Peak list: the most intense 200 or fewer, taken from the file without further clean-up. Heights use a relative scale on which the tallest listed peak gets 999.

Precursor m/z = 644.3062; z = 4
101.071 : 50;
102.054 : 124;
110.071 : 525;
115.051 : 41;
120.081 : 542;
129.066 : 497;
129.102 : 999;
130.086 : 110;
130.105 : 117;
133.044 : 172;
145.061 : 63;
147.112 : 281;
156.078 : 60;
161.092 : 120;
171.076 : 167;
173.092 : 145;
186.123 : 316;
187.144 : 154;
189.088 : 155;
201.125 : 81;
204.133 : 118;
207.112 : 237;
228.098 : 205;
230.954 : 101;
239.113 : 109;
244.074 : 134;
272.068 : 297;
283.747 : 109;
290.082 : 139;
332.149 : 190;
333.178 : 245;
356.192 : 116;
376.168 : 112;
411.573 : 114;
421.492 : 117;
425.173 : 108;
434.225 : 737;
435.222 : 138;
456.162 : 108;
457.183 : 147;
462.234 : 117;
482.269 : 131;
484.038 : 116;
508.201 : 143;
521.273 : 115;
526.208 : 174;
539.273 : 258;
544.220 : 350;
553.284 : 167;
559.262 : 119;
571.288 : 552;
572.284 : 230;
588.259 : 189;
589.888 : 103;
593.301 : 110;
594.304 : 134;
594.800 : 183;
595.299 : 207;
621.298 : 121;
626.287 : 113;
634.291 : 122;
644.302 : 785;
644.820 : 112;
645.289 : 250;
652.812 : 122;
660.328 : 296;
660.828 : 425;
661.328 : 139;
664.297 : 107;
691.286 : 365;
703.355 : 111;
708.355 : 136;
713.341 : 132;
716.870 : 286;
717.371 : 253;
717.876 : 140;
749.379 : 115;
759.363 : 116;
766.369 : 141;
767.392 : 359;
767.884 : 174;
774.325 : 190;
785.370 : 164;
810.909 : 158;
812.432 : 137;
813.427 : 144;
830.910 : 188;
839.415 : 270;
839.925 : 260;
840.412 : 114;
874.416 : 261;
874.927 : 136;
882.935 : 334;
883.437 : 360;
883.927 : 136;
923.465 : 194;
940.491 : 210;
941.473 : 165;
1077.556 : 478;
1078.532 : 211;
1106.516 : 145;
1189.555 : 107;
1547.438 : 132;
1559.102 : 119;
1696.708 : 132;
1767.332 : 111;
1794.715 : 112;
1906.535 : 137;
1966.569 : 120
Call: EC[Carbamidomethyl]GKSFTSGSTLNQHQQIHTGEK
ID confidence: 99%
Modified residues: carbamidomethylation on C2; Calculated mass: 2573.1929 Da; Mass error: +1.1 ppm; Bond coverage: 14 of 22; Precursor neutral mass: 2573.196 Da
Annotation:
* 129.102 = y1-18
* 644.302 = parent^4
* 434.225 = y4
* 571.288 = y5
* 120.081 = imm F
* 110.071 = imm H
* 1077.556 = y9
* 660.828 = y11^2 iso1
* 691.286 = b6-18
* 883.437 = y16^2 iso1
* 767.392 = y13^2
* 544.220 = b5-18
* 882.935 = y16^2
* 186.123 = int. GK
* 272.068 = b2-18
* 660.328 = y11^2
* 716.870 = y12^2
* 147.112 = y1
* 839.415 = y15^2
* 874.416 = y16-17^2
* 539.273 = y9^2
* 717.371 = y12^2 iso1
* 333.178 = y3
* 940.491 = y8
* 595.299 = y10-17^2 iso1
* 923.465 = y8-17
* 588.259 = b16^3
* 830.910 = y15-17^2
* 594.800 = y10-17^2
* 133.044 = imm C(cam)
* 171.076 = int. TS-18
* 553.284 = y5-18
* 810.909 = y14^2
* 189.088 = int. TS
* 457.183 = b4-18
* 717.876 = y12^2 iso2
* 290.082 = b2
* 661.328 = y11^2 iso2
* 812.432 = y7
* 708.355 = y12-17^2
* 594.304 = y10-18^2
* 102.054 = a1
* 161.092 = int. TS-28
* 462.234 = y8-17^2
* 130.105 = y1-18 iso1
* 356.192 = int. LNQ
* 130.086 = y1-17
* 239.113 = int. HT
* 145.061 = int. SG
* 101.071 = imm Q

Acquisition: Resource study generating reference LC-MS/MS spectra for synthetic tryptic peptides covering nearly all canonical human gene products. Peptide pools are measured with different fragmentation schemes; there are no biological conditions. Sample conditions: run type: standard. The peptide ions were fragmented by HCD. Sample: chemically synthesised peptides.